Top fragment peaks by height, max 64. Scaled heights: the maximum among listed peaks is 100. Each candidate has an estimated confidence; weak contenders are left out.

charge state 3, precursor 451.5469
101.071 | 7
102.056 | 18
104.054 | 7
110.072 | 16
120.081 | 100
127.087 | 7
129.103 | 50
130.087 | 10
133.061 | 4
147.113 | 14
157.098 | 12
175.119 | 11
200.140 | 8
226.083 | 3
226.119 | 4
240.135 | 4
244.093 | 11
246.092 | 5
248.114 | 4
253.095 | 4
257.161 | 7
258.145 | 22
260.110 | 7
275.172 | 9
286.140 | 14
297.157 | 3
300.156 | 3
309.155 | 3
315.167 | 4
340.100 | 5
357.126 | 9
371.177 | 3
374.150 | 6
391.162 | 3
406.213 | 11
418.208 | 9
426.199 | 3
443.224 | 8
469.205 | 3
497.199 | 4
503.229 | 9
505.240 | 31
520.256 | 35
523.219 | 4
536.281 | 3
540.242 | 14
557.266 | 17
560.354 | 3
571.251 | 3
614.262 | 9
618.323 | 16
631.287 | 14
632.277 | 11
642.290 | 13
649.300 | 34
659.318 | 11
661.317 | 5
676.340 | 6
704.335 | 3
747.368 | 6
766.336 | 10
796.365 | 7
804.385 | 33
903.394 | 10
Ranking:
1. AKDQNFENMQK | 99%
Modified residues: none | Formula: C56H89N17O20S | Theoretical neutral mass: 1351.6190 Da | Precursor error: -0.1 ppm | Explained intensity: 61% | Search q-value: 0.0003 | Protein's organism: Enterobacter cloacae | Measured neutral mass: 1351.619 Da | Order not fixed by the main ion series: A1-K2
Explained peaks: y(1) 147.113, y(2) 275.172, y(3) 406.213, y(4) 520.256, y(5) 649.300, y(6) 796.365, b(2) 200.140, b(3) 315.167, b(4) 443.224, b(5) 557.266, b(6) 704.335, y(1)-H2O 129.103, y(1)-NH3 130.087, y(2)-H2O 257.161, y(2)-NH3 258.145, y(4)-NH3 503.229, y(5)-H2O 631.287, y(5)-NH3 632.277, b(3)-H2O 297.157, b(4)-NH3 426.199, b(5)-NH3 540.242, a(6) 676.340, int. DQ 244.093, int. NM 246.092, int. NMQ 374.150, int. NFE 391.162, imm(Q) 101.071, imm(E) 102.056, imm(M) 104.054, imm(F) 120.081

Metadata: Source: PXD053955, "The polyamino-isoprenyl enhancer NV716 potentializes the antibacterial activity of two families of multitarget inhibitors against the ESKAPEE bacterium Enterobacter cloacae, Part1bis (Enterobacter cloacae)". The material is from Enterobacter cloacae. Peptides were generated by digestion with trypsin. Instrument of acquisition: Q Exactive Plus. Fragment m/z values are singly charged equivalents where a charge could be assigned, and as recorded otherwise.